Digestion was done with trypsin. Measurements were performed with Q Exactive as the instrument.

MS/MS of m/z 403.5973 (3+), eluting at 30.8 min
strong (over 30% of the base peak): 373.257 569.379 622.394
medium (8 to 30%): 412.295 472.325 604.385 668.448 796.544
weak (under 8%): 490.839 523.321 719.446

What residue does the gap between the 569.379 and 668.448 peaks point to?
A difference of 99.069 is observed; it matches valine (V), residue mass 99.068.

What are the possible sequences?
1) EVALKVPVVVR 0.99

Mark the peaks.
mz,ion
373.257,y(3)
412.295,int(VALK)
472.325,y(4)
490.839,y(9)²⁺
523.321,b(5)-H2O
569.379,y(5)
622.394,b(6)-H2O
668.448,y(6)
719.446,b(7)-H2O
796.544,y(7)

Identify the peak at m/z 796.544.
It is y(7) at m/z 796.544: the last 7 residues (KVPVVVR), charge 1+.

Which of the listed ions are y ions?
y3, y4, y5, y6, y7 and y9.